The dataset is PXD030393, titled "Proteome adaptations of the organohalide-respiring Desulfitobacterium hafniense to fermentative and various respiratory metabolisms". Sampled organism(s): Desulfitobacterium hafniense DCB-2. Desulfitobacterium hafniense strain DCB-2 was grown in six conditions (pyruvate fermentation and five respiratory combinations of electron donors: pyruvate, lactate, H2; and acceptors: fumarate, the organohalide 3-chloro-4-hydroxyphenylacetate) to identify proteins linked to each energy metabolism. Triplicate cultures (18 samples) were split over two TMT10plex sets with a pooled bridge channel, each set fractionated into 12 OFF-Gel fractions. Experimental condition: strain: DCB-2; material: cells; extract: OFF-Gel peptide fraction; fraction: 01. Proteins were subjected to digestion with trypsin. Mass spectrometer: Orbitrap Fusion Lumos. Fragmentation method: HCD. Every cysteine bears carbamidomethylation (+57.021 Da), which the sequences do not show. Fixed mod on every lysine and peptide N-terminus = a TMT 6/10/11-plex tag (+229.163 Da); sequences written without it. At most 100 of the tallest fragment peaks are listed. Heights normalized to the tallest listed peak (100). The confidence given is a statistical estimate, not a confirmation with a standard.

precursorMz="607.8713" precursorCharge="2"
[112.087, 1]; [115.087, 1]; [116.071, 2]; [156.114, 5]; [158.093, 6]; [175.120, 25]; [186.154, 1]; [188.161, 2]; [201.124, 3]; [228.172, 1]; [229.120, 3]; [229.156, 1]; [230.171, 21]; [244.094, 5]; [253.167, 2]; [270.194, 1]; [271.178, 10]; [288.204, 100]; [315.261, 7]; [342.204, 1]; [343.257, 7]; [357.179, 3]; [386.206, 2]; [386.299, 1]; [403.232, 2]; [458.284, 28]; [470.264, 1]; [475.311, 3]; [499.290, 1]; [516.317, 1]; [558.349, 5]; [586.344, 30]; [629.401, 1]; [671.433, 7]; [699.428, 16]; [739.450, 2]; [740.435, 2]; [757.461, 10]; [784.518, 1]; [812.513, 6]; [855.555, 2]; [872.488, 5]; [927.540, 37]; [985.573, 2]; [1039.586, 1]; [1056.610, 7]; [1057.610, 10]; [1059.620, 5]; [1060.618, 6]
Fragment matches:
175.120 → y1
288.204 → y2
403.232 → y3
516.317 → y4
629.401 → y5
757.461 → y6
872.488 → y7
343.257 → b1
458.284 → b2
586.344 → b3
699.428 → b4
812.513 → b5
927.540 → b6
158.093 → y1-NH3
270.194 → y2-H2O
271.178 → y2-NH3
386.206 → y3-NH3
499.290 → y4-NH3
739.450 → y6-H2O
740.435 → y6-NH3
315.261 → a1
558.349 → a3
671.433 → a4
784.518 → a5
201.124 → int(LD-CO)
229.120 → int(LD)
244.094 → int(DQ)
342.204 → int(ILD)
357.179 → int(DQI)
470.264 → int(DQIL)
112.087 → immonium R-NH3
230.171 → intact tag
Call: IDQILDLR
Chance of being right: 0.99
Close rivals: none close
Modifications: only the fixed ones | Molecular formula: C51[13C]4H96N13[15N]O16 | Theoretical neutral mass: 1213.7233 Da | Explained intensity: 87% | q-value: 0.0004